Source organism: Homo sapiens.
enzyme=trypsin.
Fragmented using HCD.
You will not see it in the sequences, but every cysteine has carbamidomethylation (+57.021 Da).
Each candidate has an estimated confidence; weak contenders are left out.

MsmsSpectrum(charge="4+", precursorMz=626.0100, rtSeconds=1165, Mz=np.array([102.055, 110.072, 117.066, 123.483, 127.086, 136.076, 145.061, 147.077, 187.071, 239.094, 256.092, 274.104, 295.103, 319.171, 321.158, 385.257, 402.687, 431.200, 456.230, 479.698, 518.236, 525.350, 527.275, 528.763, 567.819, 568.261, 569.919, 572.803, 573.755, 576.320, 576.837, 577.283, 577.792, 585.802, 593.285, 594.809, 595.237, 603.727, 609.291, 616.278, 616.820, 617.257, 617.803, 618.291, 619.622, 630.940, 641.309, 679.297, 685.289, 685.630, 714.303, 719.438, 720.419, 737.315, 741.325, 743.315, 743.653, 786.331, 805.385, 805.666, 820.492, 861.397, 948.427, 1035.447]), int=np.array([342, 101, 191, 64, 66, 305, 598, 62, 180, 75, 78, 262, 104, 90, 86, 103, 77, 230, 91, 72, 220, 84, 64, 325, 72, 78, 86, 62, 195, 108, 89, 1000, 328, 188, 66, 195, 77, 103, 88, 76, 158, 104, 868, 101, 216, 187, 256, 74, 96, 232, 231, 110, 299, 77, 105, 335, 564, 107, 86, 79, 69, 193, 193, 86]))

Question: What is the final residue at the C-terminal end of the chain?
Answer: That is arginine (R).

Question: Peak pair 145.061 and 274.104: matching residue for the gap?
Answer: The residue mass of glutamine (Q) with deamidation is 129.043, which matches the gap of 129.043.

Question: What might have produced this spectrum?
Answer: SGQ(deam)SSYGQHSSGSSQSSGYGQHGSR (confidence 85%); alternatively something unlisted (confidence 15%)

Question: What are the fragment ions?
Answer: 110.072 = imm(H) | 117.066 = a2 | 136.076 = imm(Y) | 145.061 = b2 | 256.092 = b3-H2O | 274.104 = b3 | 319.171 = y3 | 321.158 = y6++ | 402.687 = y7++ | 431.200 = y8++ | 456.230 = y4 | 518.236 = y10++ | 573.755 = y11-NH3++ | 617.257 = y12-NH3++ | 630.940 = y19+++ | 641.309 = y6 | 685.289 = y20+++ | 714.303 = y21+++ | 741.325 = y15++ | 743.315 = y22+++ | 743.653 = y22+++ isotope | 786.331 = y23+++ | 861.397 = y8 | 948.427 = y9 | 1035.447 = y10

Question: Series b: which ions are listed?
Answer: b2 and b3.

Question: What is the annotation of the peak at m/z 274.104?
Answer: m/z 274.104 represents b3, namely the first 3 residues (SGQ), charge 1+.

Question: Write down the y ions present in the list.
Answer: y3, y4, y6, y7, y8, y9, y10, y15, y19, y20, y21, y22 and y23.

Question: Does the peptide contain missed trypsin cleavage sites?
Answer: Zero missed sites.